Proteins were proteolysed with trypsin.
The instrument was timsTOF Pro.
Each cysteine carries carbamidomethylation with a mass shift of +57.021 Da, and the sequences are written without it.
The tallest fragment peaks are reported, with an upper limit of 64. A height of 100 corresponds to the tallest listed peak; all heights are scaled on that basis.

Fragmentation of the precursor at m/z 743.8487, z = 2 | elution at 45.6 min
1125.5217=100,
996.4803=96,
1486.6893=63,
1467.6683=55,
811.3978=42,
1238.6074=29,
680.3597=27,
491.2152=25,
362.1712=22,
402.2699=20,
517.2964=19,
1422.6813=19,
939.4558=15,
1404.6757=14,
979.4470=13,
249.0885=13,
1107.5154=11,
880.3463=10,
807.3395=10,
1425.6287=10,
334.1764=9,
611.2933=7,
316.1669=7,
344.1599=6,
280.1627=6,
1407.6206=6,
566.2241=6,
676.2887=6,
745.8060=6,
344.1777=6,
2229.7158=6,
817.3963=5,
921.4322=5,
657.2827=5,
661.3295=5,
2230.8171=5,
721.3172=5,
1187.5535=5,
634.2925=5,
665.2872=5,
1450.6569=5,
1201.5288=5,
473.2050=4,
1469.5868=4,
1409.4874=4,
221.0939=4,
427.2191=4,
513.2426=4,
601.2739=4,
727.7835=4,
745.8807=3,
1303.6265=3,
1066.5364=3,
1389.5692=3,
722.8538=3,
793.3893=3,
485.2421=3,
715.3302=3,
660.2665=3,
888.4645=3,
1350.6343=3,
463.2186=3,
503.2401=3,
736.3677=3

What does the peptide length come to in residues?
13 residues.

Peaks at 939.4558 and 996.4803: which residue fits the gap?
Taking the difference yields 57.0245, in agreement with glycine (G), residue mass 57.0215.

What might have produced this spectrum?
* M[Oxidation]TIEGQMYDGVVK, 99%

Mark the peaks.
402.2699 (y4), 517.2964 (y5), 680.3597 (y6), 811.3978 (y7), 939.4558 (y8), 996.4803 (y9), 1125.5217 (y10), 1238.6074 (y11), 249.0885 (b2), 362.1712 (b3), 491.2152 (b4), 676.2887 (b6), 807.3395 (b7), 793.3893 (y7-H2O), 979.4470 (y9-NH3), 1107.5154 (y10-H2O), 611.2933 (y11-NH3++), 661.3295 (y12-H2O++), 344.1599 (b3-H2O), 427.2191 (b4-CH4SO), 473.2050 (b4-H2O), 221.0939 (a2), 334.1764 (a3), 463.2186 (a4), 1486.6893 (parent), 344.1777 (int TIE)

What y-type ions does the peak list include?
y4, y5, y6, y7, y8, y9, y10 and y11.

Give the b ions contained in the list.
b2, b3, b4, b6 and b7.

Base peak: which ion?
Peak at m/z 1125.5217, assigned y10: the last 10 residues (EGQMYDGVVK), charge 1+.

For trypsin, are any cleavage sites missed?
No, none.